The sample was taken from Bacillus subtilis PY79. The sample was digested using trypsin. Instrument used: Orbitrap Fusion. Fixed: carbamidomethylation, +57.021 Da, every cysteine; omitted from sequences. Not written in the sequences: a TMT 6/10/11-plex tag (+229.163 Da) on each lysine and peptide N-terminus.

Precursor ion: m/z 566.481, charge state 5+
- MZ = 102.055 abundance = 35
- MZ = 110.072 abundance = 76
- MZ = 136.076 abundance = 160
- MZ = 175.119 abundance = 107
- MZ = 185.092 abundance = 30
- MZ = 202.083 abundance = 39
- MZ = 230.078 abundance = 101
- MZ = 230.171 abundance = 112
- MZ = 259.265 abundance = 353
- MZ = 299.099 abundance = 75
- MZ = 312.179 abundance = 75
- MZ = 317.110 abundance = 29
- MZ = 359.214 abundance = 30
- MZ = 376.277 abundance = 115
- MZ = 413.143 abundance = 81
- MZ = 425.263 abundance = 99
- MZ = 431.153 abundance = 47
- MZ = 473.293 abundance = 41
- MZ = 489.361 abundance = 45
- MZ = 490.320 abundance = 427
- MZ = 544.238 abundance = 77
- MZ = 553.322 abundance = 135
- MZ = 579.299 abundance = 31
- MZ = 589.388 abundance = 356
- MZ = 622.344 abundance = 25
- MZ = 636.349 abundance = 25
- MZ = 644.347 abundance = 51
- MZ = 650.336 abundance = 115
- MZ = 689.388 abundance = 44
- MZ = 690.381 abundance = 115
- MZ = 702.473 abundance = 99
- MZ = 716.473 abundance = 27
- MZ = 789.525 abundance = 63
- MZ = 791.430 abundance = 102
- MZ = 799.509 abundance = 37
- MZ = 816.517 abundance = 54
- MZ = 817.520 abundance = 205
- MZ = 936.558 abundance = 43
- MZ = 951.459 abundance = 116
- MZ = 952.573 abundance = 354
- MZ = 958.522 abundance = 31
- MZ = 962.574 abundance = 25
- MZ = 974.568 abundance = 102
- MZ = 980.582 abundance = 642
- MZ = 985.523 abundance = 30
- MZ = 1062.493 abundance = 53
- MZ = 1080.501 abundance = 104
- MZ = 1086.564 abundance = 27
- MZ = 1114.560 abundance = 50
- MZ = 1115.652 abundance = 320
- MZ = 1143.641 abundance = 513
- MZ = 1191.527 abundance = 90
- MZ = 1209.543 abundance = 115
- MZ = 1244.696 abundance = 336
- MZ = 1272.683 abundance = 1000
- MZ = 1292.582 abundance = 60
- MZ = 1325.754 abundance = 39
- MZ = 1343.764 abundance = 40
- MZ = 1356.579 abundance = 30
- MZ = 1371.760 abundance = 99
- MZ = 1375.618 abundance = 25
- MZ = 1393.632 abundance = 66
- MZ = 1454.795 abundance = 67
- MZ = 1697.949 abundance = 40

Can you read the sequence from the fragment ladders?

The precursor at m/z 566.481, charge 5+, has a neutral mass of 2827.369 Da.

y series, C-terminal residue first, counted from water plus a proton (19.018):
y1 175.119: +156.101 = R
y2 312.179: +137.060 = H
y3 425.263: +113.084 = L/I
y4 553.322: +128.059 = Q
y5 690.381: +137.059 = H
y6 791.430: +101.049 = T
y7 951.459: +160.029 = C(+57.02)
y8 1080.501: +129.042 = E
y9 1209.543: +129.042 = E
y10 1356.579: +147.036 = M(+15.99)
End of the y ladder to MH+: 1471.80 = a gap, not read here

In the b series, reading runs from the N-terminus and begins at a proton (1.007):
b1 359.214: +358.207 = E with the terminal +229.16
b2 716.473: +357.259 = K(+229.16)
b3 817.520: +101.047 = T
b4 980.582: +163.062 = Y
b5 1143.641: +163.059 = Y
b6 1272.683: +129.042 = E
b7 1371.760: +99.077 = V

Across the two ladders, b 1371.760 to the complement of y 1356.579: 101.04 = T

Answer: the peptide is EKTYYEVTM[Oxidation]EECTHQLHR, with calculated mass 2827.367 Da. Note that the steps do not separate L from I.

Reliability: 0.99
Annotation:
102.055	immonium E
110.072	immonium H
136.076	immonium Y
175.119	y(1)
230.171	whole tag
312.179	y(2)
359.214	b(1)
425.263	y(3)
553.322	y(4)
690.381	y(5)
716.473	b(2)
789.525	a(3)
791.430	y(6)
799.509	b(3)-H2O
817.520	b(3)
951.459	y(7)
962.574	b(4)-H2O
980.582	b(4)
1062.493	y(8)-H2O
1080.501	y(8)
1115.652	a(5)
1143.641	b(5)
1191.527	y(9)-H2O
1209.543	y(9)
1244.696	a(6)
1272.683	b(6)
1292.582	y(10)-CH4SO
1343.764	a(7)
1356.579	y(10)
1371.760	b(7)
1393.632	y(11)-CH4SO
1454.795	b(8)-H2O